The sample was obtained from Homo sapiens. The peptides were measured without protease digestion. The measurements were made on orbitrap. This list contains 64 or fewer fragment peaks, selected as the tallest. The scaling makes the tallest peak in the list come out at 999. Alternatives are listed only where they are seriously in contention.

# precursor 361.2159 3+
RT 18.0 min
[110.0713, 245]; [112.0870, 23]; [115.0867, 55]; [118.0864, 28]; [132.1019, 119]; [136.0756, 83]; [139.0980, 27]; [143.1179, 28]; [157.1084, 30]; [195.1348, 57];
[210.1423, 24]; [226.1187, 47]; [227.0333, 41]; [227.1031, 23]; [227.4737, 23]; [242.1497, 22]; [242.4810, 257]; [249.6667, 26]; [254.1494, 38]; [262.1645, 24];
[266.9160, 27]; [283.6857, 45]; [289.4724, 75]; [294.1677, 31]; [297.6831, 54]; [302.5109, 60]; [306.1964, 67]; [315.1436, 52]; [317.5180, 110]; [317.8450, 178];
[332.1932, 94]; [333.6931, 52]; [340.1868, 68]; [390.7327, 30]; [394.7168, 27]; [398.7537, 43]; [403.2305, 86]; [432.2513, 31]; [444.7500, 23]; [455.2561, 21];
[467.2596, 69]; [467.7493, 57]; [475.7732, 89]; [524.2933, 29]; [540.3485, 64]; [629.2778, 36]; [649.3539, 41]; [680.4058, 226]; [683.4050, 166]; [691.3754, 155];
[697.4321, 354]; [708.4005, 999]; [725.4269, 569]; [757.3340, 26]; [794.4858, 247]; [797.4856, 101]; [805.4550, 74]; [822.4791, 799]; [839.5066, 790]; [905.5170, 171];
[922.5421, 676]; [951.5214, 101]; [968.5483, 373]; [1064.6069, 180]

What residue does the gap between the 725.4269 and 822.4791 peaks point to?
A residue mass of 97.0528, that of proline (P), matches the observed gap of 97.0522.

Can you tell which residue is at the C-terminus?
L/I, leucine or isoleucine.

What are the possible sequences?
RRARANPQL
Confidence: 99%

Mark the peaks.
112.0870  imm(R-NH3)
132.1019  y(1)
157.1084  b(2)++
242.1497  y(2)-H2O
262.1645  b(4)-NH3++
297.6831  b(5)-NH3++
306.1964  b(5)++
340.1868  y(3)-NH3
403.2305  b(7)-NH3++
467.2596  b(8)-NH3++
475.7732  b(8)++
540.3485  b(4)
697.4321  a(6)
708.4005  b(6)-NH3
725.4269  b(6)
794.4858  a(7)
805.4550  b(7)-NH3
822.4791  b(7)

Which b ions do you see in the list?
b2, b4, b5, b6, b7 and b8.